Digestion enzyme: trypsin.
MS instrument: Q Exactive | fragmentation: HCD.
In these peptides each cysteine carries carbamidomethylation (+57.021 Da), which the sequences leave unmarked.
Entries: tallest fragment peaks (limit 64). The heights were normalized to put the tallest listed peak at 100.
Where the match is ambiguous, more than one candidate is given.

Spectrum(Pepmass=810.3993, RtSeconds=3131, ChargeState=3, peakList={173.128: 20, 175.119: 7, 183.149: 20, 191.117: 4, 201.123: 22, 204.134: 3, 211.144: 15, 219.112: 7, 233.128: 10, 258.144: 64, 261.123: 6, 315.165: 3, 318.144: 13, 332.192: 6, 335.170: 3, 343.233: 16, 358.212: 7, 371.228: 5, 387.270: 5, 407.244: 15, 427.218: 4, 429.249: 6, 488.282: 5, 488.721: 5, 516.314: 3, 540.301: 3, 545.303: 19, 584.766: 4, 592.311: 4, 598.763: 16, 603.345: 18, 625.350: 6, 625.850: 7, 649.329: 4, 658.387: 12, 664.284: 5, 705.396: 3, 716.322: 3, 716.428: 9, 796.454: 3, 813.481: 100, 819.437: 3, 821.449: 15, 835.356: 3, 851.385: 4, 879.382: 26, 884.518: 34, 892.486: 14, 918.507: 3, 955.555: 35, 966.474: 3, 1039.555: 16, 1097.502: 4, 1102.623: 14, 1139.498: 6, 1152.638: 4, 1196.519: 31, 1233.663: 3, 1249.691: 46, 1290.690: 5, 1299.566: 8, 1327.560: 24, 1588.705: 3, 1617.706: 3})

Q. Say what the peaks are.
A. 175.119 y1 +R, 387.270 y3 +IV, 516.314 y4 +E, 603.345 y5 +S, 716.428 y6 +L, 813.481 y7 +P, 407.244 y7++, 884.518 y8 +A, 955.555 y9 +A, 1102.623 y10 +F, 1233.663 y11 +M, 1290.690 y12 +G, 716.322 b6, 879.382 b7 +Y, 488.721 b8++ +P, 1139.498 b9 +Y, 1196.519 b10 +G, 598.763 b10++, 1327.560 b11 +M, 664.284 b11++, 796.454 y7-NH3, 851.385 a7, 1299.566 a11, 183.149 int PL-CO, 191.117 int FA-CO, 211.144 int PL, 219.112 int FA, 233.128 int YP-CO, 261.123 int YP, 318.144 int PYG, 427.218 int PLSE, 540.301 int PLSEI

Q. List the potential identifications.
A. DDLRDTYPYGMFAAPLSEIVR (0.99)
Probably co-isolated: SLGLPLFAYLGGVQGK (2+), giving 201.123 b2, 204.134 y2, 258.144 b3, 332.192 y3, 371.228 b4, 488.282 y5, 545.303 y6, 658.387 y7, 821.449 y8, 892.486 y9, 1039.555 y10, 1152.638 y11, 1249.691 y12